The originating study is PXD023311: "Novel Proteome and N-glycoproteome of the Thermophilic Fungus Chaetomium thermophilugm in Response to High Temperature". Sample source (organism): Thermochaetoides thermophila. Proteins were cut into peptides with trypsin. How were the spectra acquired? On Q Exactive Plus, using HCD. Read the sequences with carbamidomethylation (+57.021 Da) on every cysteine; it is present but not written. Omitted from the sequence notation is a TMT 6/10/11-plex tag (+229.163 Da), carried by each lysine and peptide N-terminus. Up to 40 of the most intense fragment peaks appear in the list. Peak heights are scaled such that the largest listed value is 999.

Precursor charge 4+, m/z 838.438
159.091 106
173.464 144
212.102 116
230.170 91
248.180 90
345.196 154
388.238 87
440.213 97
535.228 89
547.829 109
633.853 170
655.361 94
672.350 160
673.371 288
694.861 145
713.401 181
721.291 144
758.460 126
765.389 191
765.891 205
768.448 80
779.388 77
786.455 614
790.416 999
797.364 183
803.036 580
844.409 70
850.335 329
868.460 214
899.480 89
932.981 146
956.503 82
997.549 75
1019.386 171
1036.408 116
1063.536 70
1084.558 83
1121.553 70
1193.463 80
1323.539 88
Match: SAPSTIPNIDNFEGVPTDGDNYATLKR (highly likely, 90%)
Protein: 26S proteasome regulatory subunit 6B homolog (CTHT_0016320, G0S283); Protein positions: 19-45; Taxon: Chaetomium thermophilum; Order not fixed by the main ion series: S1-A2, P3-T5, P7-N8, I9-D10, N11-F12, G14-V15, P16-D18, G19-D20, N21-R27
Peak assignments: [(212.10, "internal PN"), (230.17, "intact tag"), (388.24, "b2"), (440.21, "internal PNID"), (547.83, "y7(2+)"), (633.85, "y9(2+)"), (655.36, "b5-H2O"), (673.37, "b5"), (758.46, "a6"), (768.45, "b6-H2O"), (786.46, "b6"), (790.42, "y12(2+)"), (868.46, "y14(2+)"), (932.98, "y15(2+)"), (997.55, "b8"), (1063.54, "y17(2+)")]